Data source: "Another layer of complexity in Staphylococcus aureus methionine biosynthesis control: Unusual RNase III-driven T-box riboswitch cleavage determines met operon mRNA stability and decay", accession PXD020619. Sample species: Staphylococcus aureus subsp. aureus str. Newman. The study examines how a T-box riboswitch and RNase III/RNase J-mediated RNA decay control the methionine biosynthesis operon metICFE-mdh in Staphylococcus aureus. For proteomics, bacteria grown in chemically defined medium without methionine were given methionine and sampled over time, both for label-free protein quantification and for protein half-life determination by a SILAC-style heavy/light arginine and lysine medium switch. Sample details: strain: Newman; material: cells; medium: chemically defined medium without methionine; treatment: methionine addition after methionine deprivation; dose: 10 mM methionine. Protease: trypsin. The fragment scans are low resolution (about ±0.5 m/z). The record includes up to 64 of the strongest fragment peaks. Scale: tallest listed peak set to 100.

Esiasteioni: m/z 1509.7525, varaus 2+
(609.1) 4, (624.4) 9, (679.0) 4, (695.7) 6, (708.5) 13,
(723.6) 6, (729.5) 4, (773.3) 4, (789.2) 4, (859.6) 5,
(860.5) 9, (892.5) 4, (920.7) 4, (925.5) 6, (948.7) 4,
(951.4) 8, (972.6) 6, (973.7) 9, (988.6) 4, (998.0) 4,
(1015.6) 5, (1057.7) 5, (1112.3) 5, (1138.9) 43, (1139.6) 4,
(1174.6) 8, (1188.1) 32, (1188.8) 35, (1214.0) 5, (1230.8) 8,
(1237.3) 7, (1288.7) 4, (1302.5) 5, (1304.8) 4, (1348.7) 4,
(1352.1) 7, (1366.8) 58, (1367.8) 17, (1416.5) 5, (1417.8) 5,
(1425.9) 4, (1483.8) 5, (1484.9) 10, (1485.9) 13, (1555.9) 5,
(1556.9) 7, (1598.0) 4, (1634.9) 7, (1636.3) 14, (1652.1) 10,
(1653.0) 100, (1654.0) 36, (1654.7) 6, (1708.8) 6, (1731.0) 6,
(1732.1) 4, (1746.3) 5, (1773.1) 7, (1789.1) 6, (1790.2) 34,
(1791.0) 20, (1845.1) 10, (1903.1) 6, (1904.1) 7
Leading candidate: TAENLDVPIYLHPAPVNSDIYQSYYK[+8.0142]
How sure: 90%
Elemental formula: C133[13C]6H204N30[15N]2O43; Theoretical neutral mass: 3017.4902 Da; Cleavages seen: 12 of 25; Protein match: Amidohydrolase family protein (NWMN_2479, A0A0H3KJ04); Precursor neutral mass: 3017.490 Da; Residues the ladder does not order: T1-N4, L5-D6, P8-Y10, P15-V16, S18-D19, Y21-K26
Matched peaks: [(859.6, "y6"), (972.6, "y7"), (1138.9, "y19++"), (1174.6, "y9"), (1188.1, "y20++"), (1288.7, "y10"), (1302.5, "y22++"), (1366.8, "b12"), (1367.8, "b12 13C"), (1484.9, "y12"), (1555.9, "y13"), (1634.9, "y14-H2O"), (1653.0, "y14"), (1654.0, "y14 13C"), (1731.0, "b16"), (1732.1, "b16 13C"), (1790.2, "y15"), (1791.0, "y15 13C"), (1845.1, "b17"), (1903.1, "y16")]